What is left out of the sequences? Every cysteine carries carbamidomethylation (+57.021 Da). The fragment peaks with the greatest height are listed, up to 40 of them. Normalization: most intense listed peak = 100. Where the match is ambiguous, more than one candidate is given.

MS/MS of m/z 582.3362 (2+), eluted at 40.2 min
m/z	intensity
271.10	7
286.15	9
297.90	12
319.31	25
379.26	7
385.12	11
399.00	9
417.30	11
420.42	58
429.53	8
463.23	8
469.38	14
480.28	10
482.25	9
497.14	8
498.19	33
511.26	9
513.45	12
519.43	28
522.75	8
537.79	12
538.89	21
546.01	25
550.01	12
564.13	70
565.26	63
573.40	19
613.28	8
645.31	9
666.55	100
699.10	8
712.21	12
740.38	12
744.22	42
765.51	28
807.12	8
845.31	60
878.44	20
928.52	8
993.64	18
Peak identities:
319.31 y3 +TAK
420.42 y4 +T
519.43 y5 +V
666.55 y6 +F
765.51 y7 +V
878.44 y8 +I
993.64 y9 +D
286.15 b3 +GLD
498.19 b5 +IV
645.31 b6 +F
744.22 b7 +V
845.31 b8 +T
480.28 b5-H2O
928.52 b9-H2O
573.40 prec-H2O++
Shortlist:
* GLDIVFVTTAK, probability 0.99
Modified residues: none
Molecular formula: C54H90N12O16
Precursor error: -1.7 ppm
Cleavages seen: 7 of 10
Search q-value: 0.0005
Species: Anaerotignum neopropionicum
Observed mass: 1162.658 Da

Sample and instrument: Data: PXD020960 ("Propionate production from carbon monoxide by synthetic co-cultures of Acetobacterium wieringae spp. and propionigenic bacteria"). The study's record names Acetobacterium wieringae and Anaerotignum neopropionicum DSM 3847. The digesting enzyme was trypsin. Acquired on LTQ Orbitrap with CID. Fragment tolerance: 0.5 m/z.